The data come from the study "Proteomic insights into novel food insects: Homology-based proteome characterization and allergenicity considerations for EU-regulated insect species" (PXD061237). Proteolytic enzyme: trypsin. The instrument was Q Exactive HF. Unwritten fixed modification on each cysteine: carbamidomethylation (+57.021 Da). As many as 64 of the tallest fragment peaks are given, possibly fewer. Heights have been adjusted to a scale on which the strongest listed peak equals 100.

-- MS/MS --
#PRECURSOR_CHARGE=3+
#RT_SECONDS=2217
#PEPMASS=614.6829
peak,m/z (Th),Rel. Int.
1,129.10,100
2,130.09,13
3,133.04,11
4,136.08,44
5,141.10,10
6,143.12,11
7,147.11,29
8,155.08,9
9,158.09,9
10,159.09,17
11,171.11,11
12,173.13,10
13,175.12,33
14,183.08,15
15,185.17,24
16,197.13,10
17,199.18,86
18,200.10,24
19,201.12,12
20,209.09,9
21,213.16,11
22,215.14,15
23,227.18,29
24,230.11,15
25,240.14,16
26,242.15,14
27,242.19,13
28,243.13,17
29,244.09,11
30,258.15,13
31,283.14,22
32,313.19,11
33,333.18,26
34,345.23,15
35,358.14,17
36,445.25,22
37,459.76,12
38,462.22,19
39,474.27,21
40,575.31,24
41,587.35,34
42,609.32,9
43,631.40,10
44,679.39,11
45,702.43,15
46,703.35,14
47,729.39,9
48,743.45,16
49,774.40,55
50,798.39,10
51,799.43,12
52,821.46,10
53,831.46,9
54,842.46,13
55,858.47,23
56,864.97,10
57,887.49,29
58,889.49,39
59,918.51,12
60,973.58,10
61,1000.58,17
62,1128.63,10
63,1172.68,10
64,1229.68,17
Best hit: LLEEKTQLLAQLEGEK
Conf.: 0.99
Formula: C81H140N20O28 | Theoretical neutral mass: 1841.0146 Da | Error: +6.7 ppm | Explained intensity: 42% | Protein: Myosin heavy chain isoform L (Mhc, A0A1B1NJ80) | Residues: 887-902 | Observed mass: 1841.027 Da
Identified fragments: y1-H2O = 129.10, a2 = 199.18, y7 = 774.40, y1 = 147.11, b2 = 227.18, y8 = 887.49, y3 = 333.18, y5 = 575.31, y4 = 462.22, y11 = 1229.68, y9 = 1000.58, y1-NH3 = 130.09, y2-H2O = 258.15, b7 = 842.46, y14-H2O++ = 799.43, y12++ = 679.39, int. LAQ = 313.19, y15++ = 864.97, y10 = 1128.63